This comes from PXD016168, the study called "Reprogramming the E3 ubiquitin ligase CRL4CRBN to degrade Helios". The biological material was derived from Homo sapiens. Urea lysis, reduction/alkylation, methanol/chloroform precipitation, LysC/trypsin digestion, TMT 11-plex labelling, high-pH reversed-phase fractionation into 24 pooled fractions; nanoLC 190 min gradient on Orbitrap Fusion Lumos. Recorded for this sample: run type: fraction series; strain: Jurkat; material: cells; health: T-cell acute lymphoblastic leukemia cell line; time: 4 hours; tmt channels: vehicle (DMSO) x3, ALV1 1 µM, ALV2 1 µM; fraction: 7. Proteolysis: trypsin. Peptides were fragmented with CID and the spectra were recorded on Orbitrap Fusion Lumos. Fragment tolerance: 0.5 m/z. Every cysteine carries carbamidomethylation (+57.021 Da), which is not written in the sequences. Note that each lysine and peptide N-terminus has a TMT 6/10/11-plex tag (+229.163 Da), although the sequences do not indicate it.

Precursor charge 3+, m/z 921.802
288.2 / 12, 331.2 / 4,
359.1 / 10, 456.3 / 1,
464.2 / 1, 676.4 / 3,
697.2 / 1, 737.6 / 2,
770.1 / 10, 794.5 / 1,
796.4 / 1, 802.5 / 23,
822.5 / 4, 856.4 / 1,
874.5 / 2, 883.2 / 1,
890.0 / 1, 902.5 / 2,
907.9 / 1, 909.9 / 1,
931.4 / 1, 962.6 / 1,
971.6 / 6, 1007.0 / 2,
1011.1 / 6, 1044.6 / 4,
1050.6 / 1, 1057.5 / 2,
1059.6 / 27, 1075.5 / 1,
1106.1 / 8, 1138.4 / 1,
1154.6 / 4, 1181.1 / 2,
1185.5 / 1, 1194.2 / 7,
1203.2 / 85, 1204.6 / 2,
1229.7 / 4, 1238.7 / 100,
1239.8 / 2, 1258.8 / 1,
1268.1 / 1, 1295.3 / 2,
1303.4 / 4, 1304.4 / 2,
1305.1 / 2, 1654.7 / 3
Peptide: EPPPTAPSSGWGPAGSRPESSVDLR (90%)
Mods: only the fixed ones | Chemical formula: C117[13C]4H188N33[15N]O40 | Monoisotopic mass: 2762.3827 Da | Bond coverage: 8 of 24 | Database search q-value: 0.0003 | Protein: Rho GTPase-activating protein 9 (ARHGAP9, Q9BRR9) | Protein positions: 362-386 | Species: Homo sapiens | Order taken from the database: P4-A6, P7-R17, P18-E19, S20-D23
Fragment matches: b(23)++ (1238.7); y(24)++ (1203.2); y(24)+++ (802.5); y(2) (288.2); b(1) (359.1); y(23)+++ (770.1); y(22)++ (1106.1); y(24)-H2O++ (1194.2); y(23)++ (1154.6); a(1) (331.2); b(19)++ (1044.6); b(23)-H2O++ (1229.7); b(6) (822.5); y(6) (676.4); y(8) (902.5); b(24)++ (1295.3); b(2) (456.3)